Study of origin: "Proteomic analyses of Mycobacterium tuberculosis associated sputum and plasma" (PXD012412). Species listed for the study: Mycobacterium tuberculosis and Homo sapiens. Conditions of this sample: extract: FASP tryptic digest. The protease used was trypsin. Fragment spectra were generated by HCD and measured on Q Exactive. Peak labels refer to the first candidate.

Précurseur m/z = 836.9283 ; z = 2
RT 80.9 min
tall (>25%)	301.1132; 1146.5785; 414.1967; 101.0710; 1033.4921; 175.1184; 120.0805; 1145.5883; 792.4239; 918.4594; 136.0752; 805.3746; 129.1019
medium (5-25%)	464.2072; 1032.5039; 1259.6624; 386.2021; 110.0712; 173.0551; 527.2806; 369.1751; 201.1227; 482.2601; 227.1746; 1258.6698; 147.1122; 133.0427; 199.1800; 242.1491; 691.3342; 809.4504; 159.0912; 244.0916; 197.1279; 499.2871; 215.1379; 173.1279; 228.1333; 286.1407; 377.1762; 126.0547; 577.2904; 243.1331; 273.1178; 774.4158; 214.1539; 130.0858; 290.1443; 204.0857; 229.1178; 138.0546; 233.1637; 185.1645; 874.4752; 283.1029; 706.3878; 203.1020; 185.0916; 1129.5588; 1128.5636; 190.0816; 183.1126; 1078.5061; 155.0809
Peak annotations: 175.1184 [y(1)], 290.1443 [y(2)], 377.1762 [y(3)], 464.2072 [y(4)], 577.2904 [y(5)], 691.3342 [y(6)], 805.3746 [y(7)], 918.4594 [y(8)], 1033.4921 [y(9)], 1146.5785 [y(10)], 1259.6624 [y(11)], 173.0551 [b(2)], 301.1132 [b(3)], 414.1967 [b(4)], 527.2806 [b(5)], 1128.5636 [y(10)-H2O], 283.1029 [b(3)-H2O], 273.1178 [a(3)], 386.2021 [a(4)], 499.2871 [a(5)], 173.1279 [IS-CO internal], 183.1126 [IS-H2O internal], 199.1800 [LI-CO internal], 201.1227 [IS internal], 214.1539 [QL-CO internal], 227.1746 [LI internal], 228.1333 [LN internal], 229.1178 [LN[Deamidated] internal], 242.1491 [QL internal], 244.0916 [DQ internal], 101.0710 [imm(Q)], 1129.5588 [y(10)-H2O 13C]
Interpretation: GDQLILN[Deamidated]LNNISSDR, 0.55; else GDQLILNLNNISSDR selected as M+1, 0.40
A deamidated peptide is hard to tell from a heavier isotope of the unmodified one.
Organism: Homo sapiens